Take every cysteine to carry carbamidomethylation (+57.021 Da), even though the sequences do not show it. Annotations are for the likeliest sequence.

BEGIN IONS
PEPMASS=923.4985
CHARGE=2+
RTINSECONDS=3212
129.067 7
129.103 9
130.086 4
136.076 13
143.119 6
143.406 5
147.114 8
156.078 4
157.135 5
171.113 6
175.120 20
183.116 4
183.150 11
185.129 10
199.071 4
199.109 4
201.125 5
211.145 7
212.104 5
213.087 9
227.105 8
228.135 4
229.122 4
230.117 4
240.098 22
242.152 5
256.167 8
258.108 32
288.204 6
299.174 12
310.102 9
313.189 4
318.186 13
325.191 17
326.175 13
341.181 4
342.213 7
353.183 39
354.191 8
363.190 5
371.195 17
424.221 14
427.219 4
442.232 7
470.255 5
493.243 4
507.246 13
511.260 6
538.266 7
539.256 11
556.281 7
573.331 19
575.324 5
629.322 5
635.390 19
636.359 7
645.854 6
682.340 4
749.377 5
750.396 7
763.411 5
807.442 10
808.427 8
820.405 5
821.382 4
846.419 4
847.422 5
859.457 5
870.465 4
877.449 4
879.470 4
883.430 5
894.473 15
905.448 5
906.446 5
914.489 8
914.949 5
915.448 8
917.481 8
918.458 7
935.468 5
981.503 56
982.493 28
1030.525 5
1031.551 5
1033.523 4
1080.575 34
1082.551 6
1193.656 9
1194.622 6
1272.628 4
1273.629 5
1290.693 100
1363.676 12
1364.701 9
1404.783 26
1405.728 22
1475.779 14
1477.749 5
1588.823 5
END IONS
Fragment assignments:
175.120,y1
288.204,y2
635.390,y5
807.442,y7
894.473,y8
981.503,y9
1080.575,y10
1193.656,y11
645.854,y12(2+)
1475.779,y14
258.108,b2
371.195,b3
442.232,b4
556.281,b5
877.449,y8-NH3
240.098,b2-H2O
353.183,b3-H2O
424.221,b4-H2O
538.266,b5-H2O
230.117,a2
914.489,precursor-H2O(2+)
157.135,internal-LA-CO
183.116,internal-SL-H2O
183.150,internal-PI-CO
185.129,internal-LA
201.125,internal-SL
211.145,internal-PI
212.104,internal-NP
242.152,internal-QL
299.174,internal-LAN
313.189,internal-QLA
325.191,internal-NPI
ID: EQLANPIVSSGN(deam)SLFLR, firm, 98%
Chemical formula: C81H132N22O27
Explained intensity: 42%
Backbone bonds with an ion: 12 of 16
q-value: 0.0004
Protein: Cubilin (CUBN, O60494)
Residues: 1584-1600
Order not fixed by the main ion series: E1-Q2, G11-N12, S13-F15

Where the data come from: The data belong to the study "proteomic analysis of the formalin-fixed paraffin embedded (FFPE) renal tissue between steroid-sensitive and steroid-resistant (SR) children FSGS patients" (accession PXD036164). The sample was taken from Homo sapiens. Pediatric focal segmental glomerulosclerosis patients were compared by steroid response to find proteins and pathways linked to steroid resistance. Formalin-fixed paraffin-embedded renal biopsies from steroid-sensitive and steroid-resistant patients were profiled by label-free LC-MS/MS proteomics. The sample: material: kidney biopsy, formalin-fixed paraffin-embedded; clinical group: focal segmental glomerulosclerosis (children). The proteins had been digested by trypsin. Mass spectrometer Q Exactive HF, fragmentation HCD.